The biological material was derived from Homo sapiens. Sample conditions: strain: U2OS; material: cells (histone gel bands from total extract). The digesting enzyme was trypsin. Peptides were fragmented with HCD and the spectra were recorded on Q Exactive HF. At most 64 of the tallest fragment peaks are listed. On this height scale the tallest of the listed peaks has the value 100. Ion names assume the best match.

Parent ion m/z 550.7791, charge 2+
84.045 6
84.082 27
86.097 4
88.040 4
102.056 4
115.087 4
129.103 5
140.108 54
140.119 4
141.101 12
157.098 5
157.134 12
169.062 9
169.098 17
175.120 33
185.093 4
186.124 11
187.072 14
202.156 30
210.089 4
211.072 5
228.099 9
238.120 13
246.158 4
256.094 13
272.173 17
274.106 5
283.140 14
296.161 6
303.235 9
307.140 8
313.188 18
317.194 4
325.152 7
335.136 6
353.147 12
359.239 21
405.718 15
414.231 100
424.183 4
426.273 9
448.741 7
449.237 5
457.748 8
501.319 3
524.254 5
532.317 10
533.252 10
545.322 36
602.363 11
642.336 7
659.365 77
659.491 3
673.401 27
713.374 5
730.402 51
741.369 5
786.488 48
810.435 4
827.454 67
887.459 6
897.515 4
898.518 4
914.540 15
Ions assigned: {"y(6)++": 414.231, "y(4)": 659.365, "y(6)": 827.454, "y(5)": 730.402, "y(3)": 545.322, "y(1)": 175.120, "y(2)": 359.239, "int PA": 169.098, "y(6)-NH3++": 405.718, "b(2)": 187.072, "int PAN": 283.140, "b(3)-H2O": 256.094, "int PA-CO": 141.101, "b(4)-H2O": 353.147, "b(2)-H2O": 169.062, "y(7)++": 457.748, "y(7)-H2O++": 448.741, "y(4)-NH3": 642.336, "Imm-E-H2O": 84.045, "int SP-CO": 157.098, "y(7)-NH3++": 449.237, "b(3)": 274.106, "y(5)-NH3": 713.374, "y(6)-NH3": 810.435, "b(5)-H2O": 424.183, "int SP": 185.093, "a(1)": 102.056}
Proposed peptide: EGSPANWK(+56.03)R (0.90)
Chemical formula: C48H73N15O15 | Calculated monoisotopic mass: 1099.5411 Da | Share of listed intensity explained: 57% | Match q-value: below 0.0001 | Protein match: Actin-like protein 6A (ACTL6A, O96019) | Measured neutral mass: 1099.544 Da | Residues whose order the peaks leave open: E1-G2